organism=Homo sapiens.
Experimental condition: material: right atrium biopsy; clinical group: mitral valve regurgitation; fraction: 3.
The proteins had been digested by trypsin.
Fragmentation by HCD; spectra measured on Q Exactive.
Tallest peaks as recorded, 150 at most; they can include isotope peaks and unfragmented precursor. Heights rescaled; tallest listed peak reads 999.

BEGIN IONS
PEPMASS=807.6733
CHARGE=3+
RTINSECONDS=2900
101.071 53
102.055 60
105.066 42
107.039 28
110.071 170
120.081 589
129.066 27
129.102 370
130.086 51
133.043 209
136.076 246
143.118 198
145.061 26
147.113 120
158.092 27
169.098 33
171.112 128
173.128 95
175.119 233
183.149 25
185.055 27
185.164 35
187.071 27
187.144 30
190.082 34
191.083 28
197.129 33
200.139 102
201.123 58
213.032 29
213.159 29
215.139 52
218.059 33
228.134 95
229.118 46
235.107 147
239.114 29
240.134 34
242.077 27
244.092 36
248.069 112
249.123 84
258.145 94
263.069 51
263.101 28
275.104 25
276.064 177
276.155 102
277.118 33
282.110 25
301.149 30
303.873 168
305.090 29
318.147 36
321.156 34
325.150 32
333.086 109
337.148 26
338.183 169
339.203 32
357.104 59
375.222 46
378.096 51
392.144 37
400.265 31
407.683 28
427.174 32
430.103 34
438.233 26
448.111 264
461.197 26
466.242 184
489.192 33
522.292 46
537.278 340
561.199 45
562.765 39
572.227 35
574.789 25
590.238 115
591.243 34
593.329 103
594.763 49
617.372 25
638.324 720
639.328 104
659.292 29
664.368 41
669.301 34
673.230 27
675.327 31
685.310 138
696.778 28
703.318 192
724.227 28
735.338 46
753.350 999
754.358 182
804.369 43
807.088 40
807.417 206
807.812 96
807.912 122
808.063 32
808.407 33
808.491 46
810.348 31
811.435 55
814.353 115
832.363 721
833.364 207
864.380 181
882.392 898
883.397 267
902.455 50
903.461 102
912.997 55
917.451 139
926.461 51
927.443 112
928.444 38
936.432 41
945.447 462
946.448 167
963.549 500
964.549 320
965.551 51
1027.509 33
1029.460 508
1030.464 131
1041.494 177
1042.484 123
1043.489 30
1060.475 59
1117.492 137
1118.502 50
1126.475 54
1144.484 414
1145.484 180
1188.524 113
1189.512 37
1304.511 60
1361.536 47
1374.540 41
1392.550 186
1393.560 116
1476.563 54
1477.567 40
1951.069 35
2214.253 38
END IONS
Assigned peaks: 175.119 y1 +R, 338.183 y2 +Y, 466.242 y3 +Q, 537.278 y4 +A, 638.324 y5 +T, 753.350 y6 +D, 882.392 y7 +E, 1029.460 y8 +F, 1144.484 y9 +D, 1304.511 y10 +C(+57.02), 1361.536 y11 +G, 1476.563 y12 +N(+0.98), 489.192 b4, 590.238 b5 +T, 703.318 b6 +L, 832.363 b7 +E, 945.447 b8 +I, 1060.475 b9 +N(+0.98), 1117.492 b10 +G, 1392.550 b12 +C(+57.02)D, 696.778 b12 2+, 158.092 y1-NH3, 321.156 y2-NH3, 735.338 y6-H2O, 864.380 y7-H2O, 1126.475 y9-H2O, 572.227 b5-H2O, 685.310 b6-H2O, 814.353 b7-H2O, 407.683 b7-H2O 2+, 927.443 b8-H2O, 1374.540 b12-H2O, 461.197 a4, 675.327 a6, 804.369 a7, 917.451 a8, 187.144 int TL-CO, 197.129 int TL-H2O, 201.123 int IN(+0.98)-CO, 215.139 int TL, 218.059 int GC(+57.02), 229.118 int IN(+0.98), 235.107 int DF-CO, 239.114 int HT, 248.069 int C(+57.02)D-CO, 249.123 int FE-CO, 263.101 int DF, 276.064 int C(+57.02)D, 277.118 int FE, 301.149 int TAQ, 333.086 int N(+0.98)GC(+57.02), 392.144 int DFE, 427.174 int GMHT, 448.111 int N(+0.98)GC(+57.02)D, 101.071 immonium Q, 102.055 immonium E, 110.071 immonium H, 120.081 immonium F, 133.043 immonium C(cam), 136.076 immonium Y, 591.243 b5 isotope, 639.328 y5 isotope, 754.358 y6 isotope, 833.364 b7 isotope, 883.397 y7 isotope, 928.444 b8-H2O isotope, 946.448 b8 isotope, 1030.464 y8 isotope, 1118.502 b10 isotope, 1145.484 y9 isotope, 1393.560 b12 isotope, 1477.567 y12 isotope
Candidates, best first: {"YGMHTLEIN(+0.98)GC(+57.02)DFEDTAQYR": "99%"}
Molecular formula: C103H149N27O37S2; Calculated mass: 2420.0049 Da; Mass error: -2.8 ppm; Share of listed intensity explained: 68%; Protein match: Myomesin-1 (MYOM1, P52179); Residues: 332-351; Taxon: Homo sapiens